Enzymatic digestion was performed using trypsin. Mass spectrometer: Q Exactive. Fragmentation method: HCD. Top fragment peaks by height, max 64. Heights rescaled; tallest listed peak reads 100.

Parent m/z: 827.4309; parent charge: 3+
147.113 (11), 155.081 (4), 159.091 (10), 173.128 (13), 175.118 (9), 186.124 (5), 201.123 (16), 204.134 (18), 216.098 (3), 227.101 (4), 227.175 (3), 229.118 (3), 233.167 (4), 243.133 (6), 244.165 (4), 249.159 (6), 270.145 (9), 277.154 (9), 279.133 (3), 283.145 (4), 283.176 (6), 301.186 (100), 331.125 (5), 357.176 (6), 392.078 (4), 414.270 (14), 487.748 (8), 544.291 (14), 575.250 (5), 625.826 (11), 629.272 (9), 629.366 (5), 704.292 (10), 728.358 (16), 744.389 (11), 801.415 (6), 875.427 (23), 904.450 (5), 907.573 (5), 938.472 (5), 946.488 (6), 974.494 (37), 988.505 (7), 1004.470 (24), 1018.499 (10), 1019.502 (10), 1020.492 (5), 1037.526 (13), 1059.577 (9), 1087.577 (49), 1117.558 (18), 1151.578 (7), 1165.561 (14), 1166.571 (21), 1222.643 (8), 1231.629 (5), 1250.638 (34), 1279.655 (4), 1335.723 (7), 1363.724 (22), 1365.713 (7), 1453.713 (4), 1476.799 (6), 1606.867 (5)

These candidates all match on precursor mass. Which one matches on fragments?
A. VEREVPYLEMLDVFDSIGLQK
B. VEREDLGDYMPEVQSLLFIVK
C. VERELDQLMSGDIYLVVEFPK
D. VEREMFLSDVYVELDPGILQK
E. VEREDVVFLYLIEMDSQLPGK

E, sequence VEREDVVFLYLIEMDSQLPGK. Matches among the b and y ions: 4 for A, 2 for B, 3 for C, 2 for D and 19 for E.

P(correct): 0.99
Ion assignments:
y(1) 147.113
int. PG 155.081
y(2)-18 186.124
a(2) 201.123
y(2) 204.134
int. SQ 216.098
int. LI 227.175
b(2) 229.118
int. IE 243.133
int. LY-28 249.159
int. LY 277.154
y(3)-18 283.176
y(3) 301.186
int. DSQ 331.125
y(4) 414.270
b(8)(2+) 487.748
b(9)(2+) 544.291
b(10)(2+) 625.826
y(6) 629.366
b(6) 728.358
y(7) 744.389
y(8) 875.427
b(8) 974.494
y(9) 1004.470
a(9) 1059.577
b(9) 1087.577
y(10) 1117.558
a(10) 1222.643
b(10) 1250.638
a(11) 1335.723
b(11) 1363.724
b(12) 1476.799